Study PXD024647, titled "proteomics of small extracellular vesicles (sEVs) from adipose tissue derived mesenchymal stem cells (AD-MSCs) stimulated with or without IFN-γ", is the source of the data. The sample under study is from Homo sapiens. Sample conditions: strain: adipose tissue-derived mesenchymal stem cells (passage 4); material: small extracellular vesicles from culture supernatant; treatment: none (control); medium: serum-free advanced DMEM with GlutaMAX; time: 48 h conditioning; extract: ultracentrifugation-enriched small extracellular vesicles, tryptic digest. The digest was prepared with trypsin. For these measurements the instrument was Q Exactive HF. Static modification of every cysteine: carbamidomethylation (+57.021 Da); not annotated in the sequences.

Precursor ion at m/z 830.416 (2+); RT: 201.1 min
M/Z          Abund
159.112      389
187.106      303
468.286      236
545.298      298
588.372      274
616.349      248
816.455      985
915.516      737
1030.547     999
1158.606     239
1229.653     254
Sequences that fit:
1. SVEDAQDVSLALT[Formyl]QR (prob. 0.80)
Precursor neutral mass: 1658.817 Da
Peak labels:
| m/z | ion |
|---|---|
| 545.30 | y4 |
| 616.35 | y5 |
| 816.46 | y7 |
| 915.52 | y8 |
| 1030.55 | y9 |
| 1158.61 | y10 |
| 1229.65 | y11 |
| 187.11 | b2 |
| 159.11 | a2 |